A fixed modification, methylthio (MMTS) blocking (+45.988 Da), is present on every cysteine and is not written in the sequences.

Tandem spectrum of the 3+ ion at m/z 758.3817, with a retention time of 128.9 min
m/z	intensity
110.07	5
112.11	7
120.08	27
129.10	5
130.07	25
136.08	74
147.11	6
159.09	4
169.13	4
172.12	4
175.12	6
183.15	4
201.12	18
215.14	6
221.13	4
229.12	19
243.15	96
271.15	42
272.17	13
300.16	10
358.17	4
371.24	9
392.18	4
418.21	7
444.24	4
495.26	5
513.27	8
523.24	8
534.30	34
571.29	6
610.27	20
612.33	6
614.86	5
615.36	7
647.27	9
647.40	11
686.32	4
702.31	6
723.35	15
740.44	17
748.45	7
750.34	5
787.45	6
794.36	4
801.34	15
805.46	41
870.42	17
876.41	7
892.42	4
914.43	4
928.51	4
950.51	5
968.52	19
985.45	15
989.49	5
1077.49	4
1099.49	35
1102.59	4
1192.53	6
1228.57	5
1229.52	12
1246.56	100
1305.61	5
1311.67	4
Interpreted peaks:
* 175.12 = y1
* 272.17 = y2
* 371.24 = y3
* 534.30 = y4
* 805.46 = y7
* 968.52 = y8
* 1311.67 = y11
* 229.12 = b2
* 392.18 = b3
* 1077.49 = b9
* 1192.53 = b10
* 1305.61 = b11
* 787.45 = y7-H2O
* 950.51 = y8-H2O
* 201.12 = a2
* 571.29 = internal PLM[Oxidation]NV
* 686.32 = internal PLM[Oxidation]NVD
* 136.08 = Imm-Y
Top hit: DLYPLM[Oxidation]NVDDLYGTLYVPR
Confidence in the match: 99%
Mods: oxidation on M6
Chemical formula: C104H157N23O32S
Monoisotopic mass: 2272.1086 Da
Precursor error: +6.5 ppm
Matched intensity: 31%
Cleavages seen: 11 of 18
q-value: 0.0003
Protein match: Sarcosine dehydrogenase, mitochondrial (Sardh, Q64380)

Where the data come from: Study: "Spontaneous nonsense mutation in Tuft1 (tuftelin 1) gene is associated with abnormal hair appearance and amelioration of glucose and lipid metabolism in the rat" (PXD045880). Sample from Rattus norvegicus. Recorded for this sample: strain: BXH6 recombinant inbred; material: liver; genotype: Tuft1 nonsense mutant. The enzyme used for digestion was trypsin. Instrument: Orbitrap Exploris 480 (fragmentation by HCD).